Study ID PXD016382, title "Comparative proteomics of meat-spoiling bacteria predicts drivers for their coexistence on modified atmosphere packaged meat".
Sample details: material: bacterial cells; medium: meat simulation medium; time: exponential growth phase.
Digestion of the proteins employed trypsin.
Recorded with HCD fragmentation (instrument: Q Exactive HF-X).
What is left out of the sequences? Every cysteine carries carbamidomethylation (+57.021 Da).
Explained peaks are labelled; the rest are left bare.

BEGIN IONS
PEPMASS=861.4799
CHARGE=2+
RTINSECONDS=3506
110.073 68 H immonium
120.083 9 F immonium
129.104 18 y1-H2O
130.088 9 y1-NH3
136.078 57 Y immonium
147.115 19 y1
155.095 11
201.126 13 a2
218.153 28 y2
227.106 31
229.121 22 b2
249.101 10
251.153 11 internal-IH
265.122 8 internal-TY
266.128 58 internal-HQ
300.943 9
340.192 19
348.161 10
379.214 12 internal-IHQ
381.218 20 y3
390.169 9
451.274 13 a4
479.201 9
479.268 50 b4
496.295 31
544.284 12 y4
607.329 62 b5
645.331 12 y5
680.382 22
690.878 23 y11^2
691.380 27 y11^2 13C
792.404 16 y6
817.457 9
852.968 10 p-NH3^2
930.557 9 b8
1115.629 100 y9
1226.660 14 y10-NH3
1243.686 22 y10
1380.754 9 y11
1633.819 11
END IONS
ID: DLIHQPLIFTYYAK
Chance of being right: 99%
Lower-ranked matches: n/a
Elemental formula: C84H124N18O21; Monoisotopic mass: 1720.9188 Da; Mass error: +15.3 ppm; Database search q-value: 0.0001; Observed mass: 1720.945 Da